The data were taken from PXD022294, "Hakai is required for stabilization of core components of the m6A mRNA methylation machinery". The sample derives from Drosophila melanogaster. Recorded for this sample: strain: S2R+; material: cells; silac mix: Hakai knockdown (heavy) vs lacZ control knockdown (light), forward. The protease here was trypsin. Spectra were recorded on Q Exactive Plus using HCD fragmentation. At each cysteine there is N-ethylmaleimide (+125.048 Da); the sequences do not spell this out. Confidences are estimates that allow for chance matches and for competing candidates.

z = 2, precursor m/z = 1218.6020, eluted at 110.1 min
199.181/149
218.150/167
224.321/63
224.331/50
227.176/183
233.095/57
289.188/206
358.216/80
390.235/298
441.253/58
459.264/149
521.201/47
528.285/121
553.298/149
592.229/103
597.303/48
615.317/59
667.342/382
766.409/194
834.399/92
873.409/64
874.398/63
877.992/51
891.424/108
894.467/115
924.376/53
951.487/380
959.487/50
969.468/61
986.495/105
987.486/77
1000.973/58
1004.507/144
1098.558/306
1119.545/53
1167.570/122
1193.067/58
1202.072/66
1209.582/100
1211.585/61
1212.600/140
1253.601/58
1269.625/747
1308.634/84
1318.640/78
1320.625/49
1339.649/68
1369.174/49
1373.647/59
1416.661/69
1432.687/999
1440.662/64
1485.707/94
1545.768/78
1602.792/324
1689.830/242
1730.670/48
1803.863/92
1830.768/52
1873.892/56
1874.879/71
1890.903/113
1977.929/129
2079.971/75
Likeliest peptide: IIMTSSNSGIYGNFGQVNYTAAK [99%]
Modified residues: none
Elemental formula: C107H166N28O35S
Calculated monoisotopic mass: 2435.1791 Da
Mass error: +4.2 ppm
Share of listed intensity explained: 81%
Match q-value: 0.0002
Source protein: Peroxisomal multifunctional enzyme type 2 (Mfe2, Q9VXJ0)
Location: 149-171
Organism: Drosophila melanogaster
Residues whose order the peaks leave open: A22-K23
Matched peaks: y2 (218.150) | y3 (289.188) | y4 (390.235) | y5 (553.298) | y6 (667.342) | y7 (766.409) | y8 (894.467) | y9 (951.487) | y10 (1098.558) | y11 (1212.600) | y12 (1269.625) | y13 (1432.687) | y14 (1545.768) | y15 (1602.792) | y16 (1689.830) | y17 (1803.863) | y18 (1890.903) | y19 (1977.929) | b2 (227.176) | b3 (358.216) | b4 (459.264) | b8 (834.399) | b9 (891.424) | b10 (1004.507) | b11 (1167.570) | b14 (1485.707) | b4-H2O (441.253) | b5-H2O (528.285) | b6-H2O (615.317) | b9-H2O (873.409) | b9-NH3 (874.398) | b10-H2O (986.495) | b10-NH3 (987.486) | b13-H2O (1320.625) | a2 (199.181) | p-H2O^2 (1209.582) | int(MT) (233.095)